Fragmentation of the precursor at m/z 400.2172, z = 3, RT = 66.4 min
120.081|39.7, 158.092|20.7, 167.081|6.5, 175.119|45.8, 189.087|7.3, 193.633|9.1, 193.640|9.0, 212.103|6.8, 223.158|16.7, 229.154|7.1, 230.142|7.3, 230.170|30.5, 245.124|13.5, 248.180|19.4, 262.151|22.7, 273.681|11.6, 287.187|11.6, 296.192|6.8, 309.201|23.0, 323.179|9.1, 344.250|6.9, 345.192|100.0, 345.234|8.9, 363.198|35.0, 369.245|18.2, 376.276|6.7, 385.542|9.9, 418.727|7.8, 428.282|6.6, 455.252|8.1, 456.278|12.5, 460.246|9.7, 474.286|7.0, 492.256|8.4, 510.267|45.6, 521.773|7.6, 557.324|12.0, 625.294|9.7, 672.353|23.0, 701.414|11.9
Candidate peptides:
  (tmt)-RSTDFTSR: very high
PTMs: a TMT 6/10/11-plex tag on the N-terminus | Elemental formula: C47[13C]4H84N15[15N]O17 | Mass error: -0.6 ppm | Bonds covered: 6 of 7 | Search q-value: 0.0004 | Protein's organism: Homo sapiens | Order not shown by the fragments: S2-T3
Identified fragments:
120.081|39.7 = imm. F, 158.092|20.7 = y1-NH3, 167.081|6.5 = ?, 175.119|45.8 = y1, 189.087|7.3 = internal-ST, 193.633|9.1 = ?, 193.640|9.0 = b1++, 212.103|6.8 = ?, 223.158|16.7 = ?, 229.154|7.1 = ?, 230.142|7.3 = ?, 230.170|30.5 = whole tag, 245.124|13.5 = y2-NH3, 248.180|19.4 = ?, 262.151|22.7 = y2, 273.681|11.6 = ?, 287.187|11.6 = ?, 296.192|6.8 = ?, 309.201|23.0 = ?, 323.179|9.1 = ?, 344.250|6.9 = ?, 345.192|100.0 = b4++, 345.234|8.9 = ?, 363.198|35.0 = y3, 369.245|18.2 = ?, 376.276|6.7 = ?, 385.542|9.9 = ?, 418.727|7.8 = b5++, 428.282|6.6 = ?, 455.252|8.1 = ?, 456.278|12.5 = b2-NH3, 460.246|9.7 = b6-H2O++, 474.286|7.0 = ?, 492.256|8.4 = y4-H2O, 510.267|45.6 = y4, 521.773|7.6 = ?, 557.324|12.0 = b3-NH3, 625.294|9.7 = y5, 672.353|23.0 = b4-NH3, 701.414|11.9 = ?

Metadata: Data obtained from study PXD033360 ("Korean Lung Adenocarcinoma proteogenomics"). In terms of species, the sample is from Homo sapiens. Sample conditions: material: lung tissue; clinical group: never-smoker lung adenocarcinoma without EGFR or ALK alteration; extract: tryptic peptides, high-pH reversed-phase fraction, global proteome; fraction: 4. The sample was digested using trypsin. Mass spectrometer: Q Exactive. Fragmentation method: HCD.